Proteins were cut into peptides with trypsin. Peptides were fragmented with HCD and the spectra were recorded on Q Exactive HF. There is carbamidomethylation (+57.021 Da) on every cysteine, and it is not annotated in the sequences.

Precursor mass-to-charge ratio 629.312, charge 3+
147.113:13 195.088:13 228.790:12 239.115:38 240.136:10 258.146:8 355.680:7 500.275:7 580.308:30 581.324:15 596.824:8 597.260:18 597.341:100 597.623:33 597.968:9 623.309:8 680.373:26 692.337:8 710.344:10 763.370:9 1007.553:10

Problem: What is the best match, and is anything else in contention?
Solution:
- HTASAELAAQKT(ph)PPQQK	98%

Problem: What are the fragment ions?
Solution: y1 147.113, b2 239.115, y2-NH3 258.146, b7(2+) 355.680, y4 500.275, y5-NH3 580.308, b6 597.260, y5 597.341, precursor-H2O(3+) 623.309, y6-H3PO4 680.373, b7-H2O 692.337, b7 710.344, b8-H2O 763.370, y9-H3PO4 1007.553

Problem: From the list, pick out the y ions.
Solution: y1, y4 and y5.

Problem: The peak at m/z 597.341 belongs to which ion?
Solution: m/z: 597.341 | Ion: y5 | Description: the last 5 residues (PPQQK), charge 1+

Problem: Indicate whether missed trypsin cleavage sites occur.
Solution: 1 in total, after K11.

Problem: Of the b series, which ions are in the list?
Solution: b2, b6 and b7.